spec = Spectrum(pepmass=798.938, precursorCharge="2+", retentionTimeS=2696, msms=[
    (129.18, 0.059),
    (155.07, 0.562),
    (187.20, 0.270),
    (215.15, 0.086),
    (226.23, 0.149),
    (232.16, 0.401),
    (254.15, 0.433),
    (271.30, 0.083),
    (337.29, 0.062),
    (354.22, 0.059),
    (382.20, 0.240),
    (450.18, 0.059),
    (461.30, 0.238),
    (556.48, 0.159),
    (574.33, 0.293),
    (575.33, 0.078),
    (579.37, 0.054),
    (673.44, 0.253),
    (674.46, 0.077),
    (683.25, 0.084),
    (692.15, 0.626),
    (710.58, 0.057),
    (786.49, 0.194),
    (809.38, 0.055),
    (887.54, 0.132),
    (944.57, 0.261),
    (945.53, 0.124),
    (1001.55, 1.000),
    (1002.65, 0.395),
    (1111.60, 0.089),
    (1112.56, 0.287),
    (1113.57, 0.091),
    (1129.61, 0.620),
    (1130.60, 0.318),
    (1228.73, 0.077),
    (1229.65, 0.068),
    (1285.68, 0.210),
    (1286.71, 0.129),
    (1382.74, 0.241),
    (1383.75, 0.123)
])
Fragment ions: y2+ +GR = 232.16, y5+ +GGD = 461.30, y6+ +L = 574.33, y7+ +V = 673.44, y8+ +L = 786.49, y9+ +T = 887.54, y10+ +G = 944.57, y11+ +G = 1001.55, y12+ +Q = 1129.61, y13+ +V = 1228.73, y14+ +G = 1285.68, y15+ +P = 1382.74, y15++ = 692.15, b2+ +TL = 215.15, b8+ = 710.58, y12-H2O+ = 1111.60, y12-NH3+ = 1112.56, y12-H2O++ = 556.48, b5-H2O+ = 450.18, b6-NH3+ = 579.37, a2+ = 187.20, y6+ isotope = 575.33, y7+ isotope = 674.46, y10+ isotope = 945.53, y11+ isotope = 1002.65, y12-NH3+ isotope = 1113.57, y12+ isotope = 1130.60, y13+ isotope = 1229.65, y14+ isotope = 1286.71, y15+ isotope = 1383.75
Leading candidate: TLPGVQGGTLVLGGDGR
Confidence: secure
Modifications: none; Calculated monoisotopic mass: 1595.8631 Da; Order not fixed by the main ion series: T1-L2, G13-D15, G16-R17

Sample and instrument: Peptides were generated by digestion with trypsin. Instrument = Orbitrap Fusion; fragmentation = HCD. Low-resolution MS/MS; allow 0.5 m/z on fragment masses.